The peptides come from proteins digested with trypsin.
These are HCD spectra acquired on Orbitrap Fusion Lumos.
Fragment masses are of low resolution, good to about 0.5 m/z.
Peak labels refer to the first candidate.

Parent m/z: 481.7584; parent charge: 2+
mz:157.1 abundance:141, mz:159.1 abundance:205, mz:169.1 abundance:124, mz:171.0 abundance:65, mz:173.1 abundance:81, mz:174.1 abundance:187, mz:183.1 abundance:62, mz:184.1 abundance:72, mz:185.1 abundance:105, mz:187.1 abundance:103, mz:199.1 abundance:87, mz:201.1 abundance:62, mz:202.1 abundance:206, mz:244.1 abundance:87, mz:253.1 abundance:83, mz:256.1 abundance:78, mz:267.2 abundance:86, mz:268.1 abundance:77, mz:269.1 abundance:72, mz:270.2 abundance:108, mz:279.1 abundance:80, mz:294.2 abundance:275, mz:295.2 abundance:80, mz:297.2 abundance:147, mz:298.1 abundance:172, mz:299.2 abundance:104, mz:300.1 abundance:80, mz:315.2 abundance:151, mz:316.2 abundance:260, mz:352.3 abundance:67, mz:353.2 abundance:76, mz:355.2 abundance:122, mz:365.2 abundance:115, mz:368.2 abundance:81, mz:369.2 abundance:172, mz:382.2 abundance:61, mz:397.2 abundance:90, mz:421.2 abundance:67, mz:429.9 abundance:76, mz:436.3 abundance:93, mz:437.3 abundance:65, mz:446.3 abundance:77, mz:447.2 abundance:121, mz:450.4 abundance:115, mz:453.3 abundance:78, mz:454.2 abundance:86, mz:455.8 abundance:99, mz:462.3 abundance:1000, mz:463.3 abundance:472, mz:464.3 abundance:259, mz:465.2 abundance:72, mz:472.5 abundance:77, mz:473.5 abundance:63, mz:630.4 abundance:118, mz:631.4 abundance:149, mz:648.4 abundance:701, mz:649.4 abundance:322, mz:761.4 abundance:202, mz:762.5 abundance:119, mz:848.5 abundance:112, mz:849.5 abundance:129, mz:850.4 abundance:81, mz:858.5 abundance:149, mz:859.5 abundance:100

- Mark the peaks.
  y2 +FK (294.2), y3 +A (365.2), y4 +P (462.3), y5 +W (648.4), y6 +L (761.4), y7 +S (848.5), b2 +NS (202.1), b3 +L (315.2), y5-NH3 (631.4), b2-H2O (184.1), b2-NH3 (185.1), b3-H2O (297.2), b3-NH3 (298.1), a2 (174.1), imm(W) (159.1), y5+i (649.4), y6+i (762.5)

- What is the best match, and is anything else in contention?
  NSLWPAFK, very high

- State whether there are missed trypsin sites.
  There are none.

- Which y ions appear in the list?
  y2, y3, y4, y5, y6 and y7.

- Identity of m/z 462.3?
  The peak at m/z 462.3 belongs to y4, i.e. the last 4 residues (PAFK), charge 1+.

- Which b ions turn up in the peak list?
  b2 and b3.